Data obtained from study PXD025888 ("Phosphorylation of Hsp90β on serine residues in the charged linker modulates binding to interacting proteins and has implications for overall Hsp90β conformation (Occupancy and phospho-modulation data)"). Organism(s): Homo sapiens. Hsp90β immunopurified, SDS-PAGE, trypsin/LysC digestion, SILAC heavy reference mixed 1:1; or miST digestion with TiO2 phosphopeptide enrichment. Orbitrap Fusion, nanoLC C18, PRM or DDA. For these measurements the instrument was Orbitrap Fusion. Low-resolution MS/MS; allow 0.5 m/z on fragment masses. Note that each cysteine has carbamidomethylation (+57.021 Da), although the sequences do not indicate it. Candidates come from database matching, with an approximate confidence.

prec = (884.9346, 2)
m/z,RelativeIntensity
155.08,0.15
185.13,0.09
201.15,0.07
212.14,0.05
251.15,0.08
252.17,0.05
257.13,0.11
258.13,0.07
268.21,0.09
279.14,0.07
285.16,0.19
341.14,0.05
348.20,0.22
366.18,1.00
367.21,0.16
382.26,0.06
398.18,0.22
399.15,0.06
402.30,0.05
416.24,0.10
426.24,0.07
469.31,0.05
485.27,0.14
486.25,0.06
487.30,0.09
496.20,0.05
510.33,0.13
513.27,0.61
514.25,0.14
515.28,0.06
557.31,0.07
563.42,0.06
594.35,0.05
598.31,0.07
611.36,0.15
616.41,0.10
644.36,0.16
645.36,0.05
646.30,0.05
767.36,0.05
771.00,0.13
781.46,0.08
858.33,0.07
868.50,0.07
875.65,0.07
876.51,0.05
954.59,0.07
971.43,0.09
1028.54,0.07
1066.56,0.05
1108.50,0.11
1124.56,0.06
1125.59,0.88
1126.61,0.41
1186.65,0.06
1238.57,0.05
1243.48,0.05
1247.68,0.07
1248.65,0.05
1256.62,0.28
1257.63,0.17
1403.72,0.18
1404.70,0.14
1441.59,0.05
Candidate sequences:
#1 DIHFMPCSGLTGANIK(+8.01) [0.50]
#2 DIHFMPCSGLTGANLK(+8.01) [0.50]
Leucine and isoleucine cannot be told apart here.
Labelled peaks (top candidate):
155.08	y1
201.15	a2
212.14	b2-NH3
251.15	y2-NH3
268.21	y2
348.20	b3-H2O
366.18	b3
367.21	b3 isotope
382.26	y3
485.27	a4
496.20	b4-NH3
510.33	y5
513.27	b4
514.25	b4 isotope
563.42	y11++
594.35	y6-NH3
611.36	y6
616.41	a5
644.36	b5
645.36	b5 isotope
771.00	y14++
781.46	y8
868.50	y9
971.43	b8-NH3
1028.54	y10
1108.50	y11-NH3
1125.59	y11
1126.61	y11 isotope
1238.57	y12-H2O
1256.62	y12
1257.63	y12 isotope
1403.72	y13
1404.70	y13 isotope